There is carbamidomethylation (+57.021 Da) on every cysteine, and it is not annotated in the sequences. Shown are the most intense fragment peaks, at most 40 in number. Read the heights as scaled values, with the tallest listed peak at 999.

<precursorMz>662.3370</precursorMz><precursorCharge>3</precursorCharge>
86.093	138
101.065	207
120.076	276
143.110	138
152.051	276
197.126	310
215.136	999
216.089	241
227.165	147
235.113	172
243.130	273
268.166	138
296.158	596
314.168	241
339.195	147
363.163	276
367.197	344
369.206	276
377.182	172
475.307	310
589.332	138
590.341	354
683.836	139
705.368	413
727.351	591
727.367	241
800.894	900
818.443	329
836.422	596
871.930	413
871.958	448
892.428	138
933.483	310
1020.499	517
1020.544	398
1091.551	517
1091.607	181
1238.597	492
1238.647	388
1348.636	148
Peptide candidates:
1) ELAAFSQFASDLDDATRK - 0.99
Mods: none | Formula: C86H133N23O31 | Error: +17.8 ppm | Share of listed intensity explained: 52% | Bonds covered: 10 of 17 | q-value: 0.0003
Peak identities: 475.307 -> y4, 818.443 -> y7, 1020.499 -> y9, 1091.551 -> y10, 1238.597 -> y11, 683.836 -> y12^2, 727.351 -> y13^2, 800.894 -> y14^2, 871.930 -> y16^2, 243.130 -> b2, 314.168 -> b3, 1348.636 -> y12-18, 296.158 -> b3-18, 367.197 -> b4-18, 215.136 -> a2, 377.182 -> int(AAFS)

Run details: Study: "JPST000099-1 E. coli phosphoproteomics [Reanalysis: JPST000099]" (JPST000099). Organism(s): Escherichia coli. Experimental condition: extract: phosphopeptide enrichment. Digestion enzyme: trypsin. The instrument was TripleTOF 5600.